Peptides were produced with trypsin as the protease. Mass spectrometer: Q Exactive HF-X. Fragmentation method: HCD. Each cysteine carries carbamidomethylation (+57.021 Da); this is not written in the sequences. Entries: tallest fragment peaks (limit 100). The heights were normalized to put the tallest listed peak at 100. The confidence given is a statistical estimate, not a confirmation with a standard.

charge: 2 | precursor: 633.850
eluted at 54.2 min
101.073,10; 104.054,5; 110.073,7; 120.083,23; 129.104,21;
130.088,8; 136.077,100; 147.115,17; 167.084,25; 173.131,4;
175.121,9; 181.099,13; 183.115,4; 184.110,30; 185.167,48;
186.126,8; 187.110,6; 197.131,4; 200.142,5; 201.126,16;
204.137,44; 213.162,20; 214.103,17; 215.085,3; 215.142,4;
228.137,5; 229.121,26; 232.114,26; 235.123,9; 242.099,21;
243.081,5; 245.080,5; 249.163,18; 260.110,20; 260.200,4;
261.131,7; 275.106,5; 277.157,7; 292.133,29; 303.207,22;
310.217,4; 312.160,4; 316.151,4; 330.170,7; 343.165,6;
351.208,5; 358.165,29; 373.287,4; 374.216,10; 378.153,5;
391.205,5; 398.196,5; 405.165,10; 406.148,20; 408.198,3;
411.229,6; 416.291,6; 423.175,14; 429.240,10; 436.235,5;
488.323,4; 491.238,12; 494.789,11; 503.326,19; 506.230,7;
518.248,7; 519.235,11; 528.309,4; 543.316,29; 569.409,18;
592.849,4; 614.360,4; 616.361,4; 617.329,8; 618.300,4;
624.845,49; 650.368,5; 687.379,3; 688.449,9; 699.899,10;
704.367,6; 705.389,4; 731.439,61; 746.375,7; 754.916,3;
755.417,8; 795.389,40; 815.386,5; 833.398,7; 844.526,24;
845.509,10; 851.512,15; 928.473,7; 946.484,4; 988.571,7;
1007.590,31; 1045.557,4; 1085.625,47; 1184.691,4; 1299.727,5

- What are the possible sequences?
  * QMYIVESLVGK	almost certain, 99%

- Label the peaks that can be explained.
  a1 at 101.073 | imm(M) at 104.054 | y1-18 at 129.104 | y1-17 at 130.088 | imm(Y) at 136.077 | y1 at 147.115 | internal SL-28 at 173.131 | internal SL-18 at 183.115 | internal IV-28 at 185.167 | y2-18 at 186.126 | y2-17 at 187.110 | internal SL at 201.126 | y2 at 204.137 | internal IV at 213.162 | internal VE at 229.121 | a2 at 232.114 | b2-18 at 242.099 | b2-17 at 243.081 | internal YI-28 at 249.163 | b2 at 260.110 | internal YI at 277.157 | y3 at 303.207 | internal ESL-18 at 312.160 | internal ESL at 330.170 | b3-18 at 405.165 | b3-17 at 406.148 | internal MYI at 408.198 | y4 at 416.291 | b3 at 423.175 | internal IVES at 429.240 | y5 at 503.326 | b4-18 at 518.248 | b4-17 at 519.235 | y6-18 at 614.360 | b5-17 at 618.300 | prec-18^2 at 624.845 | y7 at 731.439 | b7-18 at 833.398 | y8 at 844.526 | b8-18 at 946.484 | y9 at 1007.590 | b9-18 at 1045.557